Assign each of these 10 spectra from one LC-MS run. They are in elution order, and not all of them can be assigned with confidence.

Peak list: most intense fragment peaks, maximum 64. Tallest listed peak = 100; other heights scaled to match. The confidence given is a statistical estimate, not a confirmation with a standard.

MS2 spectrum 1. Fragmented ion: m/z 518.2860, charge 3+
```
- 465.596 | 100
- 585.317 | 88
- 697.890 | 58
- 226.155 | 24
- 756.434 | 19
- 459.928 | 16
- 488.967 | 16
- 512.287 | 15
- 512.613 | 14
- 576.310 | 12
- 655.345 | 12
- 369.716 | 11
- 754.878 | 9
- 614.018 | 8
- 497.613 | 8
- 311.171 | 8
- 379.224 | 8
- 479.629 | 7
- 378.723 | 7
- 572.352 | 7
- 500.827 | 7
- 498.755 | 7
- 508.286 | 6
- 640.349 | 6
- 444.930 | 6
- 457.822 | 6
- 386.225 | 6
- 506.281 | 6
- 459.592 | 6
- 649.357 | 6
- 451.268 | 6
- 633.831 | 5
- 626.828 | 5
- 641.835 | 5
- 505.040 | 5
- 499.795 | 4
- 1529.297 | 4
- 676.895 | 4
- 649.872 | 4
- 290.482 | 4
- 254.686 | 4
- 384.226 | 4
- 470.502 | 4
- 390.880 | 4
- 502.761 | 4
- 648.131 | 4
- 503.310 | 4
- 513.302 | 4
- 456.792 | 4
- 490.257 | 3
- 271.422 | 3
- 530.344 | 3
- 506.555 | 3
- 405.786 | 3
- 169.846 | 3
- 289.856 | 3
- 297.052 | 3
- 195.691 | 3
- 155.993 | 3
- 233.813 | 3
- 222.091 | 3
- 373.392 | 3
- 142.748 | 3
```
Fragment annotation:
y_5: 572.35
y_7: 756.43
y_7^2: 378.72
y_11^2: 585.32
y_12^2: 649.36
y_13^2: 697.89
y_13^3: 465.60
b_4: 384.23
y_7-H2O^2: 369.72
y_11-H2O^2: 576.31
prec-H2O^3: 512.29
prec-NH3^3: 512.61
PKPQ internal: 451.27
Top candidate: SAPKPQTSPSPKRAT
Chance of being right: 90%
Molecular formula: C66H113N21O22; Calculated monoisotopic mass: 1551.8369 Da; Explained intensity: 55%; Backbone bonds with an ion: 5 of 14; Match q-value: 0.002; Protein match: Adenylyl cyclase-associated protein 1 (CAP1, Q01518)

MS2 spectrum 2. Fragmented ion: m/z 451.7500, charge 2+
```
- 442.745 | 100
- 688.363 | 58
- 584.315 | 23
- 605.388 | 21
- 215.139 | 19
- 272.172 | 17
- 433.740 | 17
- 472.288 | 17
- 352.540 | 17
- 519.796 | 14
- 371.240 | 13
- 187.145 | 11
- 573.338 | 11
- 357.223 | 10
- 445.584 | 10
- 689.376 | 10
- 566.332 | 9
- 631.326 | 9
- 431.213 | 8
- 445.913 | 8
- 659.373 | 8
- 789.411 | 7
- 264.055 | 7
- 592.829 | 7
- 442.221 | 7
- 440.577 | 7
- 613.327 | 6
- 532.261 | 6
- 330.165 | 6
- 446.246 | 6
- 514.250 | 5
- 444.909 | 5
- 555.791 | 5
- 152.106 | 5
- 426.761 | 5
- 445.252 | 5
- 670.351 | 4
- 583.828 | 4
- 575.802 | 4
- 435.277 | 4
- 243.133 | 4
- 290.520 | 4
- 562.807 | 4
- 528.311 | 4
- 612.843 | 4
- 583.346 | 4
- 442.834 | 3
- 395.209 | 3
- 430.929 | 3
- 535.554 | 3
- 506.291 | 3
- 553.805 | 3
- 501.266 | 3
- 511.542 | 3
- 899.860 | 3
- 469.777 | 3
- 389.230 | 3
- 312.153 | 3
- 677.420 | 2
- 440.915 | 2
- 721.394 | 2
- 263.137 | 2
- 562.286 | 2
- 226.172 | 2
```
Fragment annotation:
y_2: 272.17
y_3: 371.24
y_4: 472.29
y_5: 573.34
y_6: 688.36
y_7: 789.41
y_7^2: 395.21
b_2: 215.14
b_3: 330.17
b_4: 431.21
b_5: 532.26
b_6: 631.33
y_6-H2O: 670.35
b_3-H2O: 312.15
b_5-H2O: 514.25
a_2: 187.15
prec-H2O^2: 442.75
Top candidate: LTDTTVPR
Chance of being right: 95%
Molecular formula: C38H67N11O14; Calculated monoisotopic mass: 901.4869 Da; Explained intensity: 51%; Backbone bonds with an ion: 6 of 7; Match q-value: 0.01; Protein match: Small ribosomal subunit protein eS6 (RPS6, P62753)

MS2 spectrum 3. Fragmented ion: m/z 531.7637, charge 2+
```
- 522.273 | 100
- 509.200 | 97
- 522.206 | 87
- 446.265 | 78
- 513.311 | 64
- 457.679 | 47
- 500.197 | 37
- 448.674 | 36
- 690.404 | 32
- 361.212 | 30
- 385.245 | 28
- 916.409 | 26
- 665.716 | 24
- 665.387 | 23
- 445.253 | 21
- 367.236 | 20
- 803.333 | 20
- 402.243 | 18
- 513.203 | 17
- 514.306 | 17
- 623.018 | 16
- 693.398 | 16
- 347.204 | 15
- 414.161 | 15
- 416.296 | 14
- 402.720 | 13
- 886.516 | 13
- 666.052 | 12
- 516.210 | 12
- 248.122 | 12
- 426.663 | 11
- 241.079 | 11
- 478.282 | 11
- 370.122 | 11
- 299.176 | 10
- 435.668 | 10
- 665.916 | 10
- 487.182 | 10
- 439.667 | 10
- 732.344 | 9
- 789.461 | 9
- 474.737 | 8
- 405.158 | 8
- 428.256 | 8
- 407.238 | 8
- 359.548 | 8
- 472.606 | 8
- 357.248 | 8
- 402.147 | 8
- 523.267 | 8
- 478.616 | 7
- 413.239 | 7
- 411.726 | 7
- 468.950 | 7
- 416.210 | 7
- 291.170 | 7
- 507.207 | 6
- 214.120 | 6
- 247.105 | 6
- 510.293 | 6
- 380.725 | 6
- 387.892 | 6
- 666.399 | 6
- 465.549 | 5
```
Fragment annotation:
y_3: 416.30
y_5: 693.40
y_5^2: 347.20
y_6^2: 411.73
b_2: 241.08
b_3: 370.12
b_6: 803.33
b_7: 916.41
y_4-NH3: 513.31
y_6-H2O^2: 402.72
Top candidate: [Gln->pyro-Glu]-QEEYNRIK
Chance of being right: 70%
Lower-ranked matches: something else 30%

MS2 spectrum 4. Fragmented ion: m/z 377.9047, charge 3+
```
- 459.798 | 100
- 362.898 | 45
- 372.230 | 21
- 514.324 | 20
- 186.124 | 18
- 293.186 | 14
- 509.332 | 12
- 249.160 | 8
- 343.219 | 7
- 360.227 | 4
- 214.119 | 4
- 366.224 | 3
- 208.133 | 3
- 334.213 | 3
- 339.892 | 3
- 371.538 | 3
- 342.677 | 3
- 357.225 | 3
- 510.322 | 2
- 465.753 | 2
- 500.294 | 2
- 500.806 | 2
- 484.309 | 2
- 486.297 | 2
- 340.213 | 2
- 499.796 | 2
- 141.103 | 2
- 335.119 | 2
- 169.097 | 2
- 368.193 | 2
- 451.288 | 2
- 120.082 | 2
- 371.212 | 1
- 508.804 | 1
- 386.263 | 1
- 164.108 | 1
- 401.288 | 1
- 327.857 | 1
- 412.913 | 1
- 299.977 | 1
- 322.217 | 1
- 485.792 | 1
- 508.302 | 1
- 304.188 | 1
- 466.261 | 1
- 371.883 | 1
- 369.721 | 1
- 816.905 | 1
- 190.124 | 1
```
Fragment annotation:
y_3: 401.29
y_5^2: 322.22
y_6^2: 386.26
y_7^2: 459.80
y_8^2: 509.33
y_8^3: 339.89
b_2: 214.12
b_8^2: 500.81
y_7-NH3^2: 451.29
a_2: 186.12
prec-NH3^3: 372.23
immonium F: 120.08
Top candidate: NVFKNKRIL
Chance of being right: 95%
Molecular formula: C52H90N16O12; Calculated monoisotopic mass: 1130.6924 Da; Explained intensity: 52%; Backbone bonds with an ion: 6 of 8; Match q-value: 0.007; Protein match: Large ribosomal subunit protein eL19 (RPL19, P84098)

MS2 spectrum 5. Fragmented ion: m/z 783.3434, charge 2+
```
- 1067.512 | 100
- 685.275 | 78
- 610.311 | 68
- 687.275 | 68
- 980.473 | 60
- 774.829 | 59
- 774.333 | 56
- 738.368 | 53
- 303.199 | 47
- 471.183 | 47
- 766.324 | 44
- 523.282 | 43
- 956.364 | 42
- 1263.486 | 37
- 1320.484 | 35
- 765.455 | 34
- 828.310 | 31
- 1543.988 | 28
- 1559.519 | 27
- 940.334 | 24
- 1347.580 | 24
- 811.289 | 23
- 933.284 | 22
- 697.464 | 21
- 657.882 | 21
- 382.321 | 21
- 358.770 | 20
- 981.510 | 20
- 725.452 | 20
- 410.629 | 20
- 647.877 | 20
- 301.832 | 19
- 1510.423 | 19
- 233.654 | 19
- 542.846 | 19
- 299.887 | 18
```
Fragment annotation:
y_3: 303.20
y_5: 523.28
y_6: 610.31
y_7: 738.37
y_9: 980.47
y_10: 1067.51
b_7: 828.31
b_8: 956.36
b_11: 1263.49
b_12: 1320.48
b_7-NH3: 811.29
prec-H2O^2: 774.33
prec-NH3^2: 774.83
Top candidate: YGDYSNQQSGYGKV
Chance of being right: 90%
Molecular formula: C68H96N18O25; Calculated monoisotopic mass: 1564.6794 Da; Explained intensity: 50%; Backbone bonds with an ion: 7 of 13; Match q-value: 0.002; Protein match: Heterogeneous nuclear ribonucleoprotein D0 (HNRNPD, Q14103)

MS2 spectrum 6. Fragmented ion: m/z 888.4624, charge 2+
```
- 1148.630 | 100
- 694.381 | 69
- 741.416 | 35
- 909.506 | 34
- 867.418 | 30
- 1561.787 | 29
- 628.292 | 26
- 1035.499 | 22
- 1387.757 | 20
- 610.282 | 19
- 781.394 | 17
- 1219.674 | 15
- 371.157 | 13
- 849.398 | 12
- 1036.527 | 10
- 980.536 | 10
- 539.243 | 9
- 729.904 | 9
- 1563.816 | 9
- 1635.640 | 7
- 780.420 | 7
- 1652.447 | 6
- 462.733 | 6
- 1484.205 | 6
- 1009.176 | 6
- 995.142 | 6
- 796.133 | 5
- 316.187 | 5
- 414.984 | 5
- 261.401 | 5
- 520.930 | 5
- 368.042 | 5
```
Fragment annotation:
y_3: 316.19
y_7: 741.42
y_9: 909.51
y_10: 980.54
y_12: 1148.63
y_13: 1219.67
y_15: 1387.76
y_15^2: 694.38
y_16^2: 729.90
y_17^2: 780.42
b_7: 628.29
b_10: 867.42
b_12: 1035.50
b_17: 1561.79
b_17^2: 781.39
b_4-H2O: 371.16
b_6-H2O: 539.24
b_7-H2O: 610.28
Top candidate: SETAPAAPAAPAPAEKTPV
Chance of being right: 99%
Molecular formula: C78H126N20O27; Calculated monoisotopic mass: 1774.9101 Da; Explained intensity: 83%; Backbone bonds with an ion: 10 of 18; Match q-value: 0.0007; Protein match: Histone H1.4 (H1-4, P10412)

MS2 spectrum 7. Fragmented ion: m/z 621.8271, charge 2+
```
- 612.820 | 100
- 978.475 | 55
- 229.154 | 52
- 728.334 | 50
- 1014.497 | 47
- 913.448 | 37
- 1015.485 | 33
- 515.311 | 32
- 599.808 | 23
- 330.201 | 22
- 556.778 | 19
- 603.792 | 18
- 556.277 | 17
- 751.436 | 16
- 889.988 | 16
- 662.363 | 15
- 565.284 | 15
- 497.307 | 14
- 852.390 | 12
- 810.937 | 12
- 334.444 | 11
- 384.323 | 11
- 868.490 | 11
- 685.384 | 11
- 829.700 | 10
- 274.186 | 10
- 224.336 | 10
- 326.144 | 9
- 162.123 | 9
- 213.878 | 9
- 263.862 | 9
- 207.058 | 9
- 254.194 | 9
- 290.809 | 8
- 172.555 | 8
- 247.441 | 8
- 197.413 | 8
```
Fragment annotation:
y_2: 229.15
y_3: 330.20
y_5: 515.31
y_7: 751.44
b_7: 728.33
b_9: 913.45
b_10: 1014.50
b_11^2: 556.28
y_5-H2O: 497.31
prec-H2O^2: 612.82
b_11^2 M+1: 556.78
Top candidate: SGEAFHVGKTPI
Chance of being right: 90%
Molecular formula: C56H87N15O17; Calculated monoisotopic mass: 1241.6404 Da; Explained intensity: 53%; Backbone bonds with an ion: 5 of 11; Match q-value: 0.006; Protein match: Alpha-2-HS-glycoprotein (AHSG, P12763)

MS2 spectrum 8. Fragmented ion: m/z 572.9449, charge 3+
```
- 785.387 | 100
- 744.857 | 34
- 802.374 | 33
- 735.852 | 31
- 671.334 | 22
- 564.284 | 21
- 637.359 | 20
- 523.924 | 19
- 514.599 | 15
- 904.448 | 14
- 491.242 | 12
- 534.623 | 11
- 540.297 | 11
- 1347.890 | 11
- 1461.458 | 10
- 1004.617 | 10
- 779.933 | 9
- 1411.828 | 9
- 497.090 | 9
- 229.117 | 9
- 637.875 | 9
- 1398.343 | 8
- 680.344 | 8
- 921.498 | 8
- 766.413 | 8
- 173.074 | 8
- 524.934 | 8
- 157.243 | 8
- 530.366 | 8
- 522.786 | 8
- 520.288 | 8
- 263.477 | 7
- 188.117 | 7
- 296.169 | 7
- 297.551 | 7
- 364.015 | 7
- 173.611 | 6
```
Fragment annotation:
y_10^2: 680.34
y_11^2: 744.86
y_12^2: 802.37
b_2: 229.12
b_10^2: 671.33
b_11^2: 735.85
b_12^2: 785.39
Top candidate: LDEFQKKWHEEVE
Chance of being right: 98%
Molecular formula: C78H113N19O25; Calculated monoisotopic mass: 1715.8155 Da; Explained intensity: 44%; Backbone bonds with an ion: 6 of 12; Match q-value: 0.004; Protein match: Apolipoprotein A-I (APOA1, P15497)

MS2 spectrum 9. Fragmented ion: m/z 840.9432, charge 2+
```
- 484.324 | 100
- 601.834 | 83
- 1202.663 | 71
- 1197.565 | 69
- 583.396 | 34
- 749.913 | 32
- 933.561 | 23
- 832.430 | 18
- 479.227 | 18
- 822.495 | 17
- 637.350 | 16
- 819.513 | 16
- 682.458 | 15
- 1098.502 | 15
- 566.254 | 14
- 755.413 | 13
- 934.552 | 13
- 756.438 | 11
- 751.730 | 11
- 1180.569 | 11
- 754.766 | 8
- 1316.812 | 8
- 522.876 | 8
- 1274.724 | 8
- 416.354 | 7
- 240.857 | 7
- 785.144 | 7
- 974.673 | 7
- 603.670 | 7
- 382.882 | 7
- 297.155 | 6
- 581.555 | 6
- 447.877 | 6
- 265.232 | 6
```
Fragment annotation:
y_4: 484.32
y_5: 583.40
y_6: 682.46
y_7: 819.51
y_8: 933.56
y_11: 1202.66
y_11^2: 601.83
y_12^2: 637.35
y_14^2: 749.91
b_5: 479.23
b_11: 1098.50
b_12: 1197.57
prec-NH3^2: 832.43
APQ internal: 297.16
PQAPGD internal: 566.25
Top candidate: [Gln->pyro-Glu]-QAPQAPGDNHVVPVLR
Chance of being right: 99%
Molecular formula: C74H117N23O22; Calculated monoisotopic mass: 1679.8744 Da; Explained intensity: 76%; Backbone bonds with an ion: 8 of 15; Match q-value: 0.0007; Protein match: Major vault protein (MVP, Q14764)

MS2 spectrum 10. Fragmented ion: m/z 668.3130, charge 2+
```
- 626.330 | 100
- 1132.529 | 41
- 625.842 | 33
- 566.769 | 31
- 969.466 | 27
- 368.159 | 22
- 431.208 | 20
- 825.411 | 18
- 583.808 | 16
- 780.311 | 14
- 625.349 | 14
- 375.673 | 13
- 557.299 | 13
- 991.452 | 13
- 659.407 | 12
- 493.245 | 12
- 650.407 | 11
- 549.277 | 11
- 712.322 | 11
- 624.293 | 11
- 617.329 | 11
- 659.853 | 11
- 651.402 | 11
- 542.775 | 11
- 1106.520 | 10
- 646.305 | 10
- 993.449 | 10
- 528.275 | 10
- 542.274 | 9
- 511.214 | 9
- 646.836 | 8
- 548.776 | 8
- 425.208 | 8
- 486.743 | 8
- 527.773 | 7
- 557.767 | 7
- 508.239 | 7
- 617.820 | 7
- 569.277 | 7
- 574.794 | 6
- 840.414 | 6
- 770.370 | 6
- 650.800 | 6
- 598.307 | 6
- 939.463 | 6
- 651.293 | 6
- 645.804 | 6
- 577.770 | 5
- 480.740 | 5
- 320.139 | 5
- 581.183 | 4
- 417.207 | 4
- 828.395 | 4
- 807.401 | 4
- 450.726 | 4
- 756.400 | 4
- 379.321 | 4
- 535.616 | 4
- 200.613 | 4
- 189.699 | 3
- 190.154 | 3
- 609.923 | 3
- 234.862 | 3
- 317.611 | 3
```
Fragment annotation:
y_5: 511.21
y_6: 624.29
y_8: 828.40
y_9: 991.45
b_4: 508.24
b_6: 712.32
b_7: 825.41
b_9: 939.46
b_11^2: 577.77
b_7-H2O: 807.40
Top candidate: TDKYGFLGGSQY
Chance of being right: 90%
Molecular formula: C61H86N14O20; Calculated monoisotopic mass: 1334.6143 Da; Explained intensity: 12%; Backbone bonds with an ion: 6 of 11; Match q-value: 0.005; Protein match: TBC1 domain family member 10B (TBC1D10B, Q4KMP7)

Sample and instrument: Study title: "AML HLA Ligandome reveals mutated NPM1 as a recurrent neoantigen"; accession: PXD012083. Organism(s): Homo sapiens. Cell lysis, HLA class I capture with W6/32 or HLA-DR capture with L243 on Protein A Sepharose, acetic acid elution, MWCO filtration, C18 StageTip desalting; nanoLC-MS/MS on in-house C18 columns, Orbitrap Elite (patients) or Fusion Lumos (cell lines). Conditions of this sample: material: peripheral blood mononuclear cells; clinical group: acute myeloid leukemia; extract: HLA-bound peptides (immunoprecipitation). No protease step here; the peptides were measured undigested. The experiment used CID for fragmentation.